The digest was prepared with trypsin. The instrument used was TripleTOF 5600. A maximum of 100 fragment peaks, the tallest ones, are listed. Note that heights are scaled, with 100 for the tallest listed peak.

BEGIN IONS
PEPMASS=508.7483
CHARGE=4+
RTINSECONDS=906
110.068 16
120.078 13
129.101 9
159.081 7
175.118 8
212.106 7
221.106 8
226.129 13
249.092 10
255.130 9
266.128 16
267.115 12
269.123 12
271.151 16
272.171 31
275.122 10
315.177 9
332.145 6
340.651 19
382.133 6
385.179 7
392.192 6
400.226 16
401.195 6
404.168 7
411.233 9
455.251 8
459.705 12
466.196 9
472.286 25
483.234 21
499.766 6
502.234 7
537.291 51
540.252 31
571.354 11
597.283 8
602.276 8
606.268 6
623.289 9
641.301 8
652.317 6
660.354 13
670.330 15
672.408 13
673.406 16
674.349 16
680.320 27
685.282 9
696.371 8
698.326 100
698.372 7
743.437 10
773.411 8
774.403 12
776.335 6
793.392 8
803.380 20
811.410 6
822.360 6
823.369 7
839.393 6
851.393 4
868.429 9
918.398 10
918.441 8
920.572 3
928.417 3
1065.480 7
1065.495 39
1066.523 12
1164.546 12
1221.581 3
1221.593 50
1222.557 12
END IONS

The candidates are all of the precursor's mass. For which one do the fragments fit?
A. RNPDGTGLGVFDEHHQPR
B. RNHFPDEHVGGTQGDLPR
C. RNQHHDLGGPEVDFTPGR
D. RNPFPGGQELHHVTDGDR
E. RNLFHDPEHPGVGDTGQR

Answer A: RNPDGTGLGVFDEHHQPR. Number of matched b and y ions: 17 for A, 3 for B, 3 for C, 2 for D and 3 for E.

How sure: 99%
Marked peaks: 110.068 immonium H; 120.078 immonium F; 175.118 y1; 271.151 b2; 272.171 y2; 382.133 internal DEH; 400.226 y3; 404.168 internal EHH; 459.705 y7++; 466.196 b4-NH3; 483.234 b4; 537.291 y4; 540.252 b5; 602.276 y10-H2O++; 623.289 b6-H2O; 641.301 b6; 670.330 a7; 674.349 y5; 680.320 b7-H2O; 698.326 b7; 793.392 b8-H2O; 803.380 y6; 811.410 b8; 851.393 b9-NH3; 868.429 b9; 1065.480 y8; 1164.546 y9; 1221.581 y10
Likely interfering peptide: SANATVPSLR, charge 2, m/z 508.28; its peaks: 472.286 y4; 571.354 y5; 672.408 y6; 743.437 y7